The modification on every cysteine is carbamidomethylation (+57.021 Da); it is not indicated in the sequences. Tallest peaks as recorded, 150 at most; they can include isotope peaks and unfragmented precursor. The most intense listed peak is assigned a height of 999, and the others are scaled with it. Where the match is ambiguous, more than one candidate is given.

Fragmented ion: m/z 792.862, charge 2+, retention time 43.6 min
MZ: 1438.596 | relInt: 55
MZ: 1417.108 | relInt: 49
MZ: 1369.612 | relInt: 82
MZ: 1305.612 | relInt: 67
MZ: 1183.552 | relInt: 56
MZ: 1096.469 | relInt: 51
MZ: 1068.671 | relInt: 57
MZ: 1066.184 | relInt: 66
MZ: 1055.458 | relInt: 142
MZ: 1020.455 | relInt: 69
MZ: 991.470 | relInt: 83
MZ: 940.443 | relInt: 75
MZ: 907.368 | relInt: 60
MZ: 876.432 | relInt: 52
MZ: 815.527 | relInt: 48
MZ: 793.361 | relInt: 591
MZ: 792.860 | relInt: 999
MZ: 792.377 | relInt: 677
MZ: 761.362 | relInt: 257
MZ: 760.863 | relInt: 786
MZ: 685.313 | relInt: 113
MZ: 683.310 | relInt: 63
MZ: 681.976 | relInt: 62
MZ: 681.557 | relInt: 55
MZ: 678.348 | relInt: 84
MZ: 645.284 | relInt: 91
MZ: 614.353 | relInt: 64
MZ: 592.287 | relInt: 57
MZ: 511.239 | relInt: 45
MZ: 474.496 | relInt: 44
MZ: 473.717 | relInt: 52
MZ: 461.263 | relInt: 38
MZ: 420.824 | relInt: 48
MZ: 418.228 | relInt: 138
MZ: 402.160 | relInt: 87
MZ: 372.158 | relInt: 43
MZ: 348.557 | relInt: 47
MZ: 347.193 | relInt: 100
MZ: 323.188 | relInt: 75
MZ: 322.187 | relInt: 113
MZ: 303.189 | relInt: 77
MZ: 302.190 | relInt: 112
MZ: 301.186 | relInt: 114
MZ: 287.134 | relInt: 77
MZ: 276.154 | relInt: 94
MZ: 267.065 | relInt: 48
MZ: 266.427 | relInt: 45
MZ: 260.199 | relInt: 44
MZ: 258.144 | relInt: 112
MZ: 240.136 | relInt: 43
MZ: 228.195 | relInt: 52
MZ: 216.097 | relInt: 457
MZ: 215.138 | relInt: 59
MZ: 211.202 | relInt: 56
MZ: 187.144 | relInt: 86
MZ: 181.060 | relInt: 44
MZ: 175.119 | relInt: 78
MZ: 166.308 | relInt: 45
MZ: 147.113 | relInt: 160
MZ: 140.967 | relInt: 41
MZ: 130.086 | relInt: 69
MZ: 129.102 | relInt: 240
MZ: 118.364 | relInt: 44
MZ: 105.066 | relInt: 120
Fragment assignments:
* 129.102 = y1-H2O
* 130.086 = y1-NH3
* 147.113 = y1
* 216.097 = b2
* 258.144 = y2-H2O
* 276.154 = y2
* 287.134 = b3
* 347.193 = y3
* 402.160 = b4
* 418.228 = y4
* 592.287 = y10++
* 614.353 = y6-CH4SO
* 645.284 = b6
* 678.348 = y6
* 685.313 = y12++
* 760.863 = precursor-CH4SO++
* 761.362 = precursor-CH4SO++ M+1
* 792.860 = precursor++
* 793.361 = precursor++ M+1
* 907.368 = b8
* 940.443 = y8
* 991.470 = y9-CH4SO
* 1020.455 = b9
* 1055.458 = y9
* 1183.552 = y10
* 1369.612 = y12
* 1438.596 = b13
Proposed peptide: SQADKDFDLM[Oxidation]AAEK - 0.99
Theoretical neutral mass: 1583.7137 Da | Share of listed intensity explained: 65% | Neutral mass: 1583.709 Da

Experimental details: organism=Marchantia polymorpha. Experimental condition: run type: fraction series; material: thallus with rhizoids; pooled conditions: Tak-1, Tak-2, Mpfer-1, Mpmri-1; extract: strong cation exchange fractionation; fraction: SCX fraction 5. Cleaved with trypsin. Instrument used: Q Exactive Plus. Fragmentation used: HCD.